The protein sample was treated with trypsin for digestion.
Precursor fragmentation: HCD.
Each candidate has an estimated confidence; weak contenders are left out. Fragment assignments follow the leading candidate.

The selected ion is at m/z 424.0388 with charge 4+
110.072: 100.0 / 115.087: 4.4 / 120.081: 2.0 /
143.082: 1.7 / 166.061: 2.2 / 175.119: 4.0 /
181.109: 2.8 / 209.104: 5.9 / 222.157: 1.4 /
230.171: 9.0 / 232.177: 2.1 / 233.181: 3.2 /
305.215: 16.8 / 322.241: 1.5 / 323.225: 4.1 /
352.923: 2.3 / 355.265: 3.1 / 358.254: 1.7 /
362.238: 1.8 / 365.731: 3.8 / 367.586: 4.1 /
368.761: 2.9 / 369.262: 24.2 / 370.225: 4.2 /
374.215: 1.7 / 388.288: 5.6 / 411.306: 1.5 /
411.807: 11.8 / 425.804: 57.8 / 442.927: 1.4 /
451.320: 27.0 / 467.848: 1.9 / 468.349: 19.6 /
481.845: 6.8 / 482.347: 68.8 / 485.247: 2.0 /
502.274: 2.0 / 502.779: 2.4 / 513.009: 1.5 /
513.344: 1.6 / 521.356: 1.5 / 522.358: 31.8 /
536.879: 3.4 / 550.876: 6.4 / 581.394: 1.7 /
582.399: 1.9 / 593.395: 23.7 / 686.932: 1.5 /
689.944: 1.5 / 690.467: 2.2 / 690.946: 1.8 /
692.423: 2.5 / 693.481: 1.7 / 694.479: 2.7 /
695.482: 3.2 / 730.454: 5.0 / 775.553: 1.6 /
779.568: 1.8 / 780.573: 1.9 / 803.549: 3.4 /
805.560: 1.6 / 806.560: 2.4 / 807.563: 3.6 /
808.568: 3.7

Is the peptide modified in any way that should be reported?
Yes, the peptide has a TMTpro tag on the N-terminus, a TMTpro tag on K1 and a TMTpro tag on K7.

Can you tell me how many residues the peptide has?
The peptide is 7 residues long.

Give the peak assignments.
451.320 y1, 522.358 y2, 593.395 y3, 730.454 y4, 365.731 y4(2+), 369.262 b1(2+), 425.804 b2(2+), 482.347 b3(2+), 550.876 b4(2+), 367.586 b4(3+), 115.087 AA-28 internal, 143.082 AA internal, 181.109 HA-28 internal, 209.104 HA internal, 110.072 H immonium, 305.215 intact tag

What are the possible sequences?
[TMTpro]-K[TMTpro]LIHAAK[TMTpro]
Confidence: 99%

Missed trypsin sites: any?
1, C-terminal to K1.

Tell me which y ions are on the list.
y1, y2, y3 and y4.